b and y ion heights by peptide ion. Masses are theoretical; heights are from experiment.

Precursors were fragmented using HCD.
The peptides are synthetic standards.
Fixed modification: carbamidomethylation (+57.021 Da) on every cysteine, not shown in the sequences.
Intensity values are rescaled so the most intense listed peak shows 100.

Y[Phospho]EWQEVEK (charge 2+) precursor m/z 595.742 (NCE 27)
147.113 14 y1
276.155 15 y2
373.080 44 b2
375.224 13 y3
409.706 6 y6^2
504.266 27 y4
559.159 18 b3
632.325 35 y5
687.217 4 b4
816.260 6 b5
818.404 100 y6
915.328 3 b6
947.447 11 y7
1044.371 2 b7

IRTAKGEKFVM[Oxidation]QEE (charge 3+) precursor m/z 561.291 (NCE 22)
148.060 57 y1
277.103 17 y2
378.722 6 b7^2
405.162 11 y3
442.769 11 b8^2
516.303 9 b9^2
552.197 14 y4
565.838 51 b10^2
570.372 6 b5
639.355 51 b11^2
703.385 77 b12^2
767.906 100 b13^2

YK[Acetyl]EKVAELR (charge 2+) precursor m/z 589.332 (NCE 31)
175.119 20 y1
288.203 20 y2
334.176 41 b2
417.246 7 y3
463.219 19 b3
488.283 29 y4
507.801 56 y8^2
587.351 37 y5
591.314 2 b4
690.382 8 b5
715.446 45 y6
844.489 100 y7
890.462 7 b7
1003.546 2 b8
1014.594 6 y8

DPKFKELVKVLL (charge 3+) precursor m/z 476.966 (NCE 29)
132.102 100 y1
245.186 33 y2
429.740 11 b7^2
472.349 33 y4
488.250 11 b4
544.858 44 y9^2
571.418 56 y5
592.856 33 b10^2
608.905 56 y10^2
649.398 33 b11^2
657.431 22 y11^2
684.502 22 y6